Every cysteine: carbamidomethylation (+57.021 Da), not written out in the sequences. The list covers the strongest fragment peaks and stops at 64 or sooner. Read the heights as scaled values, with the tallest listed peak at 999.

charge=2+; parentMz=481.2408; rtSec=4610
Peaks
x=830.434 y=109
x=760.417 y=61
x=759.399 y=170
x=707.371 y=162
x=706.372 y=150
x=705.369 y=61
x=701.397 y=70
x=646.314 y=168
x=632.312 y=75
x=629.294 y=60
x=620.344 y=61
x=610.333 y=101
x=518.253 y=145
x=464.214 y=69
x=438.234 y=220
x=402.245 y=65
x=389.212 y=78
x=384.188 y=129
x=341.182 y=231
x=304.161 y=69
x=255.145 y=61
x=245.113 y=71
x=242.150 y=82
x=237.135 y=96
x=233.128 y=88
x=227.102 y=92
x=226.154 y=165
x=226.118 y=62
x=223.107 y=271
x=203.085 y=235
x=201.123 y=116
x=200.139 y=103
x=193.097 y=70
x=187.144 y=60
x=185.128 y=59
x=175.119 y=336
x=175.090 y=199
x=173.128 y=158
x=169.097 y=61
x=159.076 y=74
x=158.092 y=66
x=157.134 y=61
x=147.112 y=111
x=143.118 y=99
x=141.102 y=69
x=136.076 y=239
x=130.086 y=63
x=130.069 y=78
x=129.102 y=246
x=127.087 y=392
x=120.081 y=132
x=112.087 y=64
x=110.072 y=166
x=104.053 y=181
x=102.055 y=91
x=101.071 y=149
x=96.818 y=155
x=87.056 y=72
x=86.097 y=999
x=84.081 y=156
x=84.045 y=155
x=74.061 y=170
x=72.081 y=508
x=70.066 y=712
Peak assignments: 175.119 y1 +R | 389.212 y3 +VD | 518.253 y4 +E | 646.314 y5 +Q | 759.399 y6 +L | 830.434 y7 +A | 203.085 b2 +MA | 158.092 y1-NH3 | 175.090 a2 | 72.081 Imm-V | 84.045 Imm-E-H2O | 86.097 Imm-L/I | 101.071 Imm-Q | 102.055 Imm-E | 104.053 Imm-M | 112.087 Imm-R-NH3
Best hit: MALQEVDR
Probability: 99%
PTMs: none | Chemical formula: C39H68N12O14S | Calculated mass: 960.4699 Da | Precursor mass error: -2.9 ppm | Share of listed intensity explained: 37% | Backbone bonds with an ion: 6 of 7 | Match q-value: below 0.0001 | Measured neutral mass: 960.467 Da | Residues whose order the peaks leave open: V6-D7

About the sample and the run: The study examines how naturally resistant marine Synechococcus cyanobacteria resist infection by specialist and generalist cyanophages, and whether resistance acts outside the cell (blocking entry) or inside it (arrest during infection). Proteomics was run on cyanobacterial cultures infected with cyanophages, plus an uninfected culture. Experimental condition: organism: Synechococcus; treatment: cyanophage infection. Proteolysis was carried out with trypsin. Recorded with HCD fragmentation (instrument: Q Exactive).